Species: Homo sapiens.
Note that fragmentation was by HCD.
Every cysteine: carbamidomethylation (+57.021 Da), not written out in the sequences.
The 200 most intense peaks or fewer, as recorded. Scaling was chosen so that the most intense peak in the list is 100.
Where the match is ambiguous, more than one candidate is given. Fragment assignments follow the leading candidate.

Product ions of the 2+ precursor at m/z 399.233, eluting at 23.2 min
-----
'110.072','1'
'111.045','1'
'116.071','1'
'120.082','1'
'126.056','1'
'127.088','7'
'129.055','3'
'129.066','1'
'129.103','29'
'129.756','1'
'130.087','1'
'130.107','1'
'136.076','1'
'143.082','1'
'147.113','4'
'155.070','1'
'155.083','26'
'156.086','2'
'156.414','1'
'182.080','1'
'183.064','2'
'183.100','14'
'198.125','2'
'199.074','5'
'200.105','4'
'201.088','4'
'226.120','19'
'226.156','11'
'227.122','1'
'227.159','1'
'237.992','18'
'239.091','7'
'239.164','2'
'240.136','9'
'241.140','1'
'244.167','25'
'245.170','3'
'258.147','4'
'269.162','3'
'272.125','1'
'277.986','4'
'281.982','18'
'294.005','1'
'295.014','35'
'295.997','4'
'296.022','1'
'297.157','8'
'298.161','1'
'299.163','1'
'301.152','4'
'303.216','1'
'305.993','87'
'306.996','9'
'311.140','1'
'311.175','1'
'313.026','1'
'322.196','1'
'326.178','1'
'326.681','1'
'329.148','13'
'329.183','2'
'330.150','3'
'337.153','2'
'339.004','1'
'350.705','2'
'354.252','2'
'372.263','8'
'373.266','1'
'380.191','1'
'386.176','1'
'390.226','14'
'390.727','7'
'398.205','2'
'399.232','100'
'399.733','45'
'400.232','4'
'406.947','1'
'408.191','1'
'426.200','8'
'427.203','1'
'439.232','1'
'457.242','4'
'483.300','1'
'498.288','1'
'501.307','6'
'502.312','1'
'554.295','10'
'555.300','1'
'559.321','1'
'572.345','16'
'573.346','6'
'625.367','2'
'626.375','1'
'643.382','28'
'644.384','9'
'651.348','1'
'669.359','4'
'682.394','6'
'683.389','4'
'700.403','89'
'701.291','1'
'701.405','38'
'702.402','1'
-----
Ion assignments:
ion	m/z
y1	147.11
y2	244.17
y3	372.26
y4	501.31
y5	572.35
y6	643.38
y6^2	322.20
y7	700.40
y7^2	350.71
b2	155.08
b3	226.12
b4	297.16
b5	426.20
b6	554.30
b7	651.35
b7^2	326.18
y1-H2O	129.10
y1-NH3	130.09
y2-H2O	226.16
y3-H2O	354.25
y4-H2O	483.30
y6-H2O	625.37
y7-H2O	682.39
b5-H2O	408.19
a2	127.09
a3	198.13
a4	269.16
a5	398.21
precursor-H2O^2	390.23
precursor^2	399.23
int. GA	129.07
int. AA	143.08
int. GAA	200.11
int. AE	201.09
int. EK-H2O	240.14
int. EK	258.15
int. AAE	272.13
int. AEK-H2O	311.18
int. GAAE	329.15
int. AEK	329.18
y1-H2O iso1	130.11
b2 iso1	156.09
b3 iso1	227.12
y2-H2O iso1	227.16
int. EK-H2O iso1	241.14
y2 iso1	245.17
b4 iso1	298.16
b7^2 iso1	326.68
int. GAAE iso1	330.15
y3 iso1	373.27
precursor-H2O^2 iso1	390.73
precursor^2 iso1	399.73
precursor^2 iso2	400.23
b5 iso1	427.20
y4 iso1	502.31
b6 iso1	555.30
y5 iso1	573.35
y6-H2O iso1	626.38
y6 iso1	644.38
y7 iso1	701.41
Sequence: PGAAEKPK, 99%
Modified residues: none
Formula: C35H60N10O11
Matched intensity: 71%
Source protein: G2 and S phase-expressed protein 1 (GTSE1, Q9NYZ3)
Protein positions: 249-256
Organism: Homo sapiens